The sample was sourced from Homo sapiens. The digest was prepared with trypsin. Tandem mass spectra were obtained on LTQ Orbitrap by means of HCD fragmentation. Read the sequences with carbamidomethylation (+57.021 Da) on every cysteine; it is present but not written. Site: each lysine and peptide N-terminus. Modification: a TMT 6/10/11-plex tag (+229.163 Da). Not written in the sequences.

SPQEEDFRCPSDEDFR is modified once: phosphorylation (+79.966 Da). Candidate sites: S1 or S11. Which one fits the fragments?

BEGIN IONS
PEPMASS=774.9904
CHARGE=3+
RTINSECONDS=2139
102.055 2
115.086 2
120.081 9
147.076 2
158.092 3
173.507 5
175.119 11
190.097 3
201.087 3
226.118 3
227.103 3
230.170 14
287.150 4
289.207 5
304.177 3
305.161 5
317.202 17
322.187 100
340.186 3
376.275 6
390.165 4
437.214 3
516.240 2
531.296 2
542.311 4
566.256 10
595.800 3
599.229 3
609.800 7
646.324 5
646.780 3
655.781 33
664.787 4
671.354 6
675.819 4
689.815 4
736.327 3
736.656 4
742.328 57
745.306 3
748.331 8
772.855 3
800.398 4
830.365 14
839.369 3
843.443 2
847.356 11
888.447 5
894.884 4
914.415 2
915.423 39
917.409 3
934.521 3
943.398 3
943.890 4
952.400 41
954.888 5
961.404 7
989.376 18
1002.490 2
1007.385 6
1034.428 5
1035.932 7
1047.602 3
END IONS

Checked against b1 at 317.202, b8++ at 609.800 and b6 at 915.423: S11 fits, no fit for S1. Site assignment: S11 (SPQEEDFRCPS(+79.97)DEDFR).

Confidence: 0.99
Identified fragments:
y2	322.19
prec-H3PO4+++	742.33
b14-H3PO4++	952.40
b6	915.42
y10-H3PO4++	655.78
b1	317.20
b12-H3PO4++	830.37
intact tag	230.17
y1	175.12
y7-H3PO4	847.36
y4	566.26
imm. F	120.08
b8++	609.80
b4	671.35
y8-H3PO4	1007.39
y2-NH3	305.16
y15-H3PO4++	954.89
a1	289.21
b13-H3PO4++	894.88
b5	800.40
b3	542.31
b9++	689.82
y2-H2O	304.18
y1-NH3	158.09
y3	437.21
int(PQEED)	599.23
int(PQ)	226.12
b11-H3PO4++	772.86
imm. E	102.06